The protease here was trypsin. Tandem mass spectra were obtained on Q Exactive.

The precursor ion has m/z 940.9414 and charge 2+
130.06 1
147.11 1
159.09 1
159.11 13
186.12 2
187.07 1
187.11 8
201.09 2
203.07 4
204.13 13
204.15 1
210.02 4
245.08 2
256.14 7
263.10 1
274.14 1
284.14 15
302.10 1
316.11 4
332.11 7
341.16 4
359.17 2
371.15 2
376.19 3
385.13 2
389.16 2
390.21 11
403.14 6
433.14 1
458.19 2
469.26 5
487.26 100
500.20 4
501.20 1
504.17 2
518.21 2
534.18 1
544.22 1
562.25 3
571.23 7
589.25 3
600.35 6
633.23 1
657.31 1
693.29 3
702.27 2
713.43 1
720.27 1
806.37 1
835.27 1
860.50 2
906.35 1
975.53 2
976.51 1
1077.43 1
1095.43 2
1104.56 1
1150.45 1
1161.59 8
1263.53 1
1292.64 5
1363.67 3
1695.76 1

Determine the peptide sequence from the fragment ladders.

The uncharged mass of the precursor at m/z 940.9414 (2+) is 1879.868 Da.

y ions in order from the C-terminus, measured from water plus a proton (19.018):
y1 147.11: +128.09 = K
y2 204.13: +57.02 = G
y3 390.21: +186.08 = W
y4 487.26: +97.05 = P
y5 600.35: +113.09 = L/I
y6 713.43: +113.08 = L/I
y7 860.50: +147.07 = F
y8 975.53: +115.03 = D
y9 1104.56: +129.03 = E
y10 1161.59: +57.03 = G
y11 1292.64: +131.05 = M
y12 1363.67: +71.03 = A
The last y ion falls 517.21 short of MH+, which corresponds to residues left unassigned

b series, N-terminal end first, starting from the mass of a proton (1.007):
b2 187.11: +186.10 = a mass that would fit S + V
b3 274.14: +87.03 = S
b4 389.16: +115.02 = D
b5 518.21: +129.05 = E
b6 589.25: +71.04 = A
b(n) 906.35: +317.10 = a mass that would fit M + W

That gives <186.10>SDEAMGEDFLLPWGK; these steps do not settle the rest. L is written for L/I.

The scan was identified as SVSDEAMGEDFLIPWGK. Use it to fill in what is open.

Gap 186.10 -> SV (186.100)
The whole peptide comes to 1879.866 Da, against 1879.868 measured.

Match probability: 99%
Assignments:
- 147.11: y_1+
- 159.09: Imm-W
- 159.11: a_2+
- 186.12: y_2-H2O+
- 187.07: internal-GE
- 187.11: b_2+
- 201.09: internal-EA
- 203.07: internal-SD
- 204.13: y_2+
- 245.08: internal-DE
- 256.14: internal-PW-CO
- 263.10: internal-DF
- 274.14: b_3+
- 284.14: internal-PW
- 302.10: internal-GED
- 316.11: internal-DEA
- 332.11: internal-SDE
- 341.16: internal-PWG
- 371.15: b_4-H2O+
- 376.19: internal-DFL
- 389.16: b_4+
- 390.21: y_3+
- 403.14: internal-SDEA
- 433.14: internal-MGED
- 469.26: y_4-H2O+
- 487.26: y_4+
- 500.20: b_5-H2O+
- 518.21: b_5+
- 571.23: b_6-H2O+
- 589.25: b_6+
- 600.35: y_5+
- 702.27: b_7-H2O+
- 713.43: y_6+
- 860.50: y_7+
- 906.35: b_9+
- 975.53: y_8+
- 1104.56: y_9+
- 1161.59: y_10+
- 1263.53: b_12-H2O+
- 1292.64: y_11+
- 1363.67: y_12+